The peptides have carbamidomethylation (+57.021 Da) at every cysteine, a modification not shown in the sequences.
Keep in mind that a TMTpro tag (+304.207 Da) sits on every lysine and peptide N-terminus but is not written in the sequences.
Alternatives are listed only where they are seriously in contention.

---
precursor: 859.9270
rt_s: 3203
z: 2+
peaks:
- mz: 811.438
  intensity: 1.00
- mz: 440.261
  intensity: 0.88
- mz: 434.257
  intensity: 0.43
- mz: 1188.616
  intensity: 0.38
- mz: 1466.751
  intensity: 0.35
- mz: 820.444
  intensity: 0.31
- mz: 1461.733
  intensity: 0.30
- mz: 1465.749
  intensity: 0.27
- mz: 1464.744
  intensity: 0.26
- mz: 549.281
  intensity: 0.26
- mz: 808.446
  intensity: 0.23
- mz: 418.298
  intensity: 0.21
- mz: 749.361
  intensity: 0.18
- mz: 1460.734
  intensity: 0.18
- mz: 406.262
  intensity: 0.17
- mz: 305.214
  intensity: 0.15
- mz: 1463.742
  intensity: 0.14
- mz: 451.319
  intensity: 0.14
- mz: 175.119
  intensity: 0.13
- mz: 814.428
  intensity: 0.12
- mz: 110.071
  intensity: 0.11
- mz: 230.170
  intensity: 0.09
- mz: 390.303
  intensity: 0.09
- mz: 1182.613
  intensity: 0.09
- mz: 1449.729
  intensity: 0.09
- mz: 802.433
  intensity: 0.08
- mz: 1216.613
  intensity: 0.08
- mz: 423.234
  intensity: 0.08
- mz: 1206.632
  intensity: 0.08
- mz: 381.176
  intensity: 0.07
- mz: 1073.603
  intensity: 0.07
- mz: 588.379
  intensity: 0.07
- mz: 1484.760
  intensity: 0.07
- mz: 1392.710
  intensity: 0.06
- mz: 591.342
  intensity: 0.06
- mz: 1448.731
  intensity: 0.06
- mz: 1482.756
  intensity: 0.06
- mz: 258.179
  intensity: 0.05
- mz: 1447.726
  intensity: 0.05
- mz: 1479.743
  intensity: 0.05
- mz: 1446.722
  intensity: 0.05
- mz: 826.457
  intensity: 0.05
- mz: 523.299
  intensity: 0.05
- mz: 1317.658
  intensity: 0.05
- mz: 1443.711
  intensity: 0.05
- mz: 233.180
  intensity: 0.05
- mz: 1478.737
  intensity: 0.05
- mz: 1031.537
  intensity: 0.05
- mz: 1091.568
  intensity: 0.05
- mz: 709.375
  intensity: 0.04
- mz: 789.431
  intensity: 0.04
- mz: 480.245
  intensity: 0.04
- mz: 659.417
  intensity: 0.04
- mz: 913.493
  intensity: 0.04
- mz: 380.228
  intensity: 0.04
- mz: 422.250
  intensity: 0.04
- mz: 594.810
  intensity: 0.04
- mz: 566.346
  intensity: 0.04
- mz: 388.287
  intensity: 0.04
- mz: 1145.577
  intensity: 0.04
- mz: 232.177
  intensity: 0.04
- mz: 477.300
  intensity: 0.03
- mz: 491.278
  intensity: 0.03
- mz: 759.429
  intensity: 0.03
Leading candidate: TANVS(+79.97)VVDLTCR
Est. probability: 0.75
Not ruled out: n/a
Marked peaks: y1 175.119; cleaved tag 305.214; b1 406.262; b2 477.300; y4 549.281; b3 591.342; b5-H3PO4 759.429

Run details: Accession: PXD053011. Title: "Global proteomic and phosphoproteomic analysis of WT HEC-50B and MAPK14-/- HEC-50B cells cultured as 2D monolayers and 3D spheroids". The biological material was derived from Homo sapiens. Protease used: trypsin. The mass spectrometer used was Orbitrap Exploris 480, with HCD as the fragmentation method.